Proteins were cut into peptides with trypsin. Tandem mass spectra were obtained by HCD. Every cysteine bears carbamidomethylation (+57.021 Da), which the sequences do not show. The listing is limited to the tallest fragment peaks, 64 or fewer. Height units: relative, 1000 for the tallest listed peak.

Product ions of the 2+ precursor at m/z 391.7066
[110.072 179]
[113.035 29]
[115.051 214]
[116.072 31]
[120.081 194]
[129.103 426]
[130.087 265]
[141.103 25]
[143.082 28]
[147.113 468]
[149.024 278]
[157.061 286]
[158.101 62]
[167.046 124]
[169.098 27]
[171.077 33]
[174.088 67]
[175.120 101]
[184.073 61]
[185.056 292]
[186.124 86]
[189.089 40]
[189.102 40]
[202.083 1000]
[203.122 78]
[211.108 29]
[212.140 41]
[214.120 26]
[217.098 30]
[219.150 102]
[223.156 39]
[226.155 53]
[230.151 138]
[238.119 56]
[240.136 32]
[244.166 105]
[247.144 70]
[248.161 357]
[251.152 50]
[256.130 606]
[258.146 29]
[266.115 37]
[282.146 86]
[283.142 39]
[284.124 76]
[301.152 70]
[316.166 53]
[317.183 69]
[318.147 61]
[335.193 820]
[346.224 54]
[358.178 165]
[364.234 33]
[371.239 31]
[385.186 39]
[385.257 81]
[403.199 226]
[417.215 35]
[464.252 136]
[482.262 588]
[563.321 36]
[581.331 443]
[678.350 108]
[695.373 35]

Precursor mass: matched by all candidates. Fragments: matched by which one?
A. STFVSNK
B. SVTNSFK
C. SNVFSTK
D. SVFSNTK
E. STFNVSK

C, peptide SNVFSTK.

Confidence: 99%
Identified fragments: F immonium (120.08); y1-18 (129.10); y1-17 (130.09); y1 (147.11); internal ST-18 (171.08); a2 (174.09); b2-18 (184.07); b2-17 (185.06); internal NV-28 (186.12); internal ST (189.09); b2 (202.08); internal NV (214.12); internal VF-28 (219.15); y2-18 (230.15); internal VF (247.14); y2 (248.16); b3-18 (283.14); b3-17 (284.12); b3 (301.15); y3-18 (317.18); y3 (335.19); y4-18 (464.25); y4 (482.26); y5-18 (563.32); y5 (581.33); y6-17 (678.35); y6 (695.37)